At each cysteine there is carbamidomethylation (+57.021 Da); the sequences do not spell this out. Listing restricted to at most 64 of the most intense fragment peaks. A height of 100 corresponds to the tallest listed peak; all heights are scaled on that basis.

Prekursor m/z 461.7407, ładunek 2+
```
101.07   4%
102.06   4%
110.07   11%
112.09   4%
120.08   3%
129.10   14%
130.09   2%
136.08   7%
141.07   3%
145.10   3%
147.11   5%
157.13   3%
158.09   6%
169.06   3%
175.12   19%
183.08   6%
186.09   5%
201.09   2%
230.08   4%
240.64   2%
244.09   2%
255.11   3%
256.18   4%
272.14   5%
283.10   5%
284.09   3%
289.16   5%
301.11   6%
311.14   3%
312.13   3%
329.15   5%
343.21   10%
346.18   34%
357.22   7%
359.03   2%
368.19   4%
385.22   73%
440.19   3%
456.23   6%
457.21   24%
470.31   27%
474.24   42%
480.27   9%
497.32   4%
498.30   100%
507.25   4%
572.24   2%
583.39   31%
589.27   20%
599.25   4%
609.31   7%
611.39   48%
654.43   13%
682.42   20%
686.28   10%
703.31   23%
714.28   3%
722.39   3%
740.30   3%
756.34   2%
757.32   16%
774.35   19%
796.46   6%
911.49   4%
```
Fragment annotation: 102.06 a1, 110.07 imm H, 112.09 imm R-17, 158.09 y1-17, 175.12 y1, 183.08 b2-18, 201.09 b2, 240.64 y4^2+, 343.21 y3, 480.27 y4, 609.31 y5, 722.39 y6
First choice: (+42.01)-SALEHPAR [0.90]
Modified residues: acetylation on the N-terminus; Elemental formula: C39H63N13O13; Monoisotopic mass: 921.4668 Da; Intensity explained: 11%; Protein match: Glutamine synthetase (DPMN_150788, A0A9D4J6N6)
Probable second peptide in the scan: RVEIIANDQGNR, charge 3, m/z 462.25; its peaks: 256.18 b2, 289.16 y2, 346.18 y3, 385.22 b3, 474.24 y4, 498.30 b4, 589.27 y5, 611.39 b5, 682.42 b6, 703.31 y6, 774.35 y7, 796.46 b7, 911.49 b8

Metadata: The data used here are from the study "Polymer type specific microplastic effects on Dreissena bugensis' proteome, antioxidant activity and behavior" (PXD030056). Sample from Dreissena rostriformis bugensis. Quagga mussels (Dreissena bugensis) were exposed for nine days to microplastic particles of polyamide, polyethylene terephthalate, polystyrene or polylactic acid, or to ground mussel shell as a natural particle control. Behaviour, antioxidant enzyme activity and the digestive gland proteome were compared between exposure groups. Conditions of this sample: material: digestive gland. Enzyme: trypsin. Source instrument: Q Exactive HF-X.